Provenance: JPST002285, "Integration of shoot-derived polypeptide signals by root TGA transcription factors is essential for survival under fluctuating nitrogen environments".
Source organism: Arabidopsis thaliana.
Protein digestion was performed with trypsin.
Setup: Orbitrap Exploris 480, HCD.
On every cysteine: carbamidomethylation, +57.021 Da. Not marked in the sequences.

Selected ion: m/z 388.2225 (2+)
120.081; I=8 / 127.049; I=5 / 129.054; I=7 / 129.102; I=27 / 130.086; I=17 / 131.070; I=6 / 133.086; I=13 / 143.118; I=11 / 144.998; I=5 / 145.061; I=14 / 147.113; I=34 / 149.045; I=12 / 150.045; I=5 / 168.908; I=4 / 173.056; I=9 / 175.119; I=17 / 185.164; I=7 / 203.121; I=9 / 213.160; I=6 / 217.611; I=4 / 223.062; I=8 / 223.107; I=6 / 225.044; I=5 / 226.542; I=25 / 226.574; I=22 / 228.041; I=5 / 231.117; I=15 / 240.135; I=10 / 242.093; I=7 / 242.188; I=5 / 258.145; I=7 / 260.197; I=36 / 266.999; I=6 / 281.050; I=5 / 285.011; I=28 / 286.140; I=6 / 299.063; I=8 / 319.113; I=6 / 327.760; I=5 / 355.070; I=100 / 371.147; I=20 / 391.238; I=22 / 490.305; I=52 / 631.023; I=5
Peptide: DGIVMLK
Match confidence: very high
PTMs: none
Elemental formula: C34H62N8O10S
Intensity explained: 36%
Residues the ladder does not order: D1-G2
Fragment ions: y1 147.11 | y2 260.20 | y3 391.24 | y4 490.31 | b2 173.06 | b3 286.14 | y1-H2O 129.10 | y1-NH3 130.09 | y2-H2O 242.19 | a2 145.06 | a3 258.15